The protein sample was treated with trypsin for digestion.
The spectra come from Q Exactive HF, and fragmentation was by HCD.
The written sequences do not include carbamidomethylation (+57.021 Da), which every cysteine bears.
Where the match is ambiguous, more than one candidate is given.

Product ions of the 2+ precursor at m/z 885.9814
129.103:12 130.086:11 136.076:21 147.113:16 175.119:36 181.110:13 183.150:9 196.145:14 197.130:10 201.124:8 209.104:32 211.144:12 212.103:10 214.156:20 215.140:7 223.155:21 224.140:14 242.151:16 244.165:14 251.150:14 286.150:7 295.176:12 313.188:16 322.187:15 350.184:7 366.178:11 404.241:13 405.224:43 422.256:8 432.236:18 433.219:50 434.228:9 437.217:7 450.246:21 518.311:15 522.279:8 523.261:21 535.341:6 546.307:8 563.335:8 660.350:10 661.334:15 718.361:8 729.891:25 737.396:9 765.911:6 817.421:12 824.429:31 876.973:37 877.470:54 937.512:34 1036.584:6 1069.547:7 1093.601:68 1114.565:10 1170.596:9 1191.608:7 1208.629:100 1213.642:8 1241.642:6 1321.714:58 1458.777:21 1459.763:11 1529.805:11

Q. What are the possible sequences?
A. QLAHIDGVLSTIGYQR (prob. 99%)

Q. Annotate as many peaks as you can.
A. 175.119 y1 +R; 523.261 y4 +GYQ; 737.396 y6 +TI; 824.429 y7 +S; 937.512 y8 +L; 1036.584 y9 +V; 1093.601 y10 +G; 1208.629 y11 +D; 1321.714 y12 +I; 1458.777 y13 +H; 729.891 y13++; 1529.805 y14 +A; 242.151 b2 +QL; 313.188 b3 +A; 450.246 b4 +H; 563.335 b5 +I; 286.150 y2-NH3; 1191.608 y11-NH3; 224.140 b2-H2O; 295.176 b3-H2O; 432.236 b4-H2O; 433.219 b4-NH3; 546.307 b5-NH3; 660.350 b6-H2O; 661.334 b6-NH3; 718.361 b7-NH3; 817.421 b8-NH3; 214.156 a2; 876.973 p-H2O++; 877.470 p-NH3++; 181.110 int AH-CO; 197.130 int TI-H2O; 201.124 int LS; 209.104 int AH; 215.140 int TI; 223.155 int HI-CO; 251.150 int HI; 322.187 int LAH; 366.178 int HID; 437.217 int AHID; 136.076 Imm-Y

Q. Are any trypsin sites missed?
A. No.

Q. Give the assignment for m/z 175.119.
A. m/z 175.119, ion y1, the last residue (R), charge 1+.

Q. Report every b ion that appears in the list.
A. b2, b3, b4 and b5.

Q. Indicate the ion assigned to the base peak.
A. The annotation at m/z 1208.629 is y11, which stands for the last 11 residues (DGVLSTIGYQR), charge 1+.